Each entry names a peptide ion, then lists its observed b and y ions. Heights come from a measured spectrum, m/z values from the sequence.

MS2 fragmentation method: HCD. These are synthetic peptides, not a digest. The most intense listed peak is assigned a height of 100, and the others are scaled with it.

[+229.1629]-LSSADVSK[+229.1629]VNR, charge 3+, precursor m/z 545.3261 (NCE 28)
175.119	12	y1
343.254	6	b1
466.298	100	y6++
623.874	9	b8++
646.362	6	y10++
673.408	3	b9++
703.382	38	b5
730.430	9	b10++

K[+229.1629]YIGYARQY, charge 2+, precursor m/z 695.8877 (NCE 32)
310.140	13	y2
521.328	35	b2
537.278	7	y4
541.321	100	b7++
605.351	19	b8++
634.413	32	b3
691.434	47	b4
757.363	15	y6
854.497	41	b5
870.447	12	y7
925.534	35	b6
1033.510	11	y8

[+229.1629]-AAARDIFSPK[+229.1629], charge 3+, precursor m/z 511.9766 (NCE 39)
237.168	36	y2++
280.684	7	y3++
300.195	21	b4++
301.207	11	b1
357.708	82	b5++
372.244	14	b2
376.276	43	y1
414.250	7	b6++
443.282	18	b3
473.328	100	y2
487.785	7	b7++
531.301	14	b8++
560.361	36	y3
579.827	4	b9++
617.361	7	y9++
707.429	21	y4
714.410	4	b5
820.513	7	y5

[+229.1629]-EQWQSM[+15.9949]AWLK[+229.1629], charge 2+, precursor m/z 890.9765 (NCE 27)
359.213	42	b1
376.276	100	y1
487.271	42	b2
489.360	44	y2
673.351	25	b3
675.439	25	y3
746.476	18	y4
801.409	31	b4
888.441	14	b5
893.512	6	y5
980.544	14	y6
1035.477	5	b6
1106.514	8	b7
1108.602	7	y7
1292.593	6	b8
1294.682	5	y8
1405.677	7	b9
1422.740	5	y9

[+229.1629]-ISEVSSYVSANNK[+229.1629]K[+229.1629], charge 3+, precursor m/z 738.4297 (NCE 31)
343.254	48	b1
367.270	6	y2++
376.276	34	y1
424.292	17	y3++
430.286	10	b2
481.313	19	y4++
516.832	15	y5++
559.329	45	b3
560.348	36	y6++
609.882	46	y7++
658.397	33	b4
691.414	7	y8++
734.930	13	y9++
745.429	14	b5
778.446	38	y10++
827.980	36	y11++
832.461	22	b6
847.577	8	y3
892.501	14	y12++
919.507	22	b13++
936.017	100	y13++
961.620	20	y4
995.525	29	b7
1032.657	9	y5
1094.593	16	b8
1119.689	37	y6
1181.625	8	b9
1218.757	11	y7
1252.662	6	b10
1555.884	5	y10

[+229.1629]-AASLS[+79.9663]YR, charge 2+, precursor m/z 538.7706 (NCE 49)
175.119	100	y1
301.207	51	b1
338.182	19	y2
372.244	56	b2
459.276	94	b3
572.361	15	b4

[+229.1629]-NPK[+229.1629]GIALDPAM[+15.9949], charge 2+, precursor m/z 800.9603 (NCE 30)
166.053	4	y1
237.090	3	y2
334.143	18	y3
344.213	7	b1
449.170	4	y4
484.818	4	b5++
520.337	5	b6++
576.879	7	b7++
634.392	100	b8++
682.919	3	b9++
718.437	11	b10++
798.524	1	b3
855.545	1	b4
968.629	2	b5
1039.666	2	b6
1152.750	3	b7
1257.707	1	y10
1267.777	9	b8

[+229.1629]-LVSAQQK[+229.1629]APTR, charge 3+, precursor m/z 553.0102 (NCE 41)
175.119	100	y1
276.167	3	y2
343.254	64	b1
373.219	23	y3
401.261	3	y5++
442.323	38	b2
444.257	19	y4
529.355	40	b3
564.838	6	y8++
600.392	25	b4
607.387	48	b7++
608.354	23	y9++
642.906	21	b8++
657.888	37	y10++
728.450	27	b5
741.956	21	b10++
801.514	7	y5
856.509	13	b6
929.573	7	y6
1057.632	11	y7
1128.669	9	y8
1215.701	14	y9
1314.769	7	y10

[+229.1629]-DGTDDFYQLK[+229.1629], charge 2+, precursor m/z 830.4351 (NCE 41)
345.197	37	b1
376.276	40	y1
402.219	11	b2
489.360	23	y2
503.266	9	b3
617.418	11	y3
618.293	40	b4
733.320	100	b5
780.482	8	y4
880.389	26	b6
927.550	5	y5
1042.577	2	y6
1043.452	12	b7
1171.510	8	b8
1284.595	1	b9
1315.673	1	y9